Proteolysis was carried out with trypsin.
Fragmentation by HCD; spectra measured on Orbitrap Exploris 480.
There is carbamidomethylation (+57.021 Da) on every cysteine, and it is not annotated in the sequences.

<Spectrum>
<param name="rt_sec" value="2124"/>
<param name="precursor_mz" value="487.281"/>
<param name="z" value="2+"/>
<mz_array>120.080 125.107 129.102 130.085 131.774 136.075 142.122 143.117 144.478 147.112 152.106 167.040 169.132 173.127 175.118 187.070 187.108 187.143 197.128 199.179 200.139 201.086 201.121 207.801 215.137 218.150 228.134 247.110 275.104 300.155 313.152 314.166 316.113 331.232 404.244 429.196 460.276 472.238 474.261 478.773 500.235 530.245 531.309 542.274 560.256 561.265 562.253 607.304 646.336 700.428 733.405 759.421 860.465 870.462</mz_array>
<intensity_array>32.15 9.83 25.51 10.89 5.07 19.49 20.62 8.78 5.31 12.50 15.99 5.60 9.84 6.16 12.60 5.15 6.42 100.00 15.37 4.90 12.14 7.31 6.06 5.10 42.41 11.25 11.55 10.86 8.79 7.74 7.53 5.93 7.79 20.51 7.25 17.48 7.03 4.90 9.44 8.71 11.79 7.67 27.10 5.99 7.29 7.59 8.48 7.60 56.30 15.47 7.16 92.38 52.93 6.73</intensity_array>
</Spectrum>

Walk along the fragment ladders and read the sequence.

The precursor's neutral mass is 972.547 Da, given m/z 487.281 and charge 2+.

y ions in order from the C-terminus, measured from water plus a proton (19.018):
y1 147.112: +128.094 = K
y2 218.150: +71.038 = A
y3 331.232: +113.082 = L/I
y4 460.276: +129.044 = E
y5 531.309: +71.033 = A
y6 646.336: +115.027 = D
y7 759.421: +113.085 = L/I
y8 860.465: +101.044 = T
From: last y ion; to: whole peptide (MH+); difference: 113.09 = L/I

matched_peptide = LTLDAELAK; calculated_mass = 972.549 Da. The ladders do not distinguish L from I.

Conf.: 99%
Annotated peaks: 187.143 is a2+; 759.421 is y7+; 646.336 is y6+; 860.465 is y8+; 215.137 is b2+; 531.309 is y5+; 129.102 is y1-H2O+; 331.232 is y3+; 429.196 is LDAE internal; 197.128 is b2-H2O+; 147.112 is y1+; 200.139 is y2-H2O+; 218.150 is y2+; 130.085 is y1-NH3+; 478.773 is p-NH3++; 316.113 is DAE internal; 300.155 is LDA internal; 201.086 is AE internal; 460.276 is y4+; 201.121 is y2-NH3+; 187.070 is DA internal